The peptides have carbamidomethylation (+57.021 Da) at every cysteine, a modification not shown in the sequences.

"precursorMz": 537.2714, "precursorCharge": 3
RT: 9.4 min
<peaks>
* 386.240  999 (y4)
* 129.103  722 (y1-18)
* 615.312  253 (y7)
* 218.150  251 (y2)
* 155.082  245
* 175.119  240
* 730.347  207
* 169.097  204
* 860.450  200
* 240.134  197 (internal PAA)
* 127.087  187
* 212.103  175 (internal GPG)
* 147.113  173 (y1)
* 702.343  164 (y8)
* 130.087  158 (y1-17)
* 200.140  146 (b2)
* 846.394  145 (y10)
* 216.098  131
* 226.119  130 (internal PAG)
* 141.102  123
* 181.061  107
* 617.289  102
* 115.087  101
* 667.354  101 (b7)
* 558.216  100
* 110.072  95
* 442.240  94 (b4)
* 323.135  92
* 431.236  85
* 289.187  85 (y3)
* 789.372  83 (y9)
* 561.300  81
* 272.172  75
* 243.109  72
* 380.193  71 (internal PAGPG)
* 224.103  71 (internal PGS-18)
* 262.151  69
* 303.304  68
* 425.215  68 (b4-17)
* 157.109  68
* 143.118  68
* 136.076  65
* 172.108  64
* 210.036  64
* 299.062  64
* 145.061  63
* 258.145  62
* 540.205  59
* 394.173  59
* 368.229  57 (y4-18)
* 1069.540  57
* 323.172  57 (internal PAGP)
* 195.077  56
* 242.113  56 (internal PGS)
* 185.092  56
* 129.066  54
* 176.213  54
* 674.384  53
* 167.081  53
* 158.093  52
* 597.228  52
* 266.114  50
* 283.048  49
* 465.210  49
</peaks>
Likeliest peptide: AKQNPAGPGSSGGDPAAK
Posterior probability: 99%
Elemental formula: C66H108N22O25; Theoretical neutral mass: 1608.7856 Da; Precursor error: +4.2 ppm; Explained intensity: 52%; Bond coverage: 11 of 17; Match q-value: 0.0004; Neutral mass: 1608.792 Da

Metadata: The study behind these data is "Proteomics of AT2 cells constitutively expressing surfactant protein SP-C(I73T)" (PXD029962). Derived from Mus musculus. Experimental condition: strain: C57BL/6J; material: isolated lung alveolar type 2 cells; genotype: wild type (WT/CreERT). The proteins underwent trypsin digestion. The spectra come from Q Exactive HF, and fragmentation was by HCD.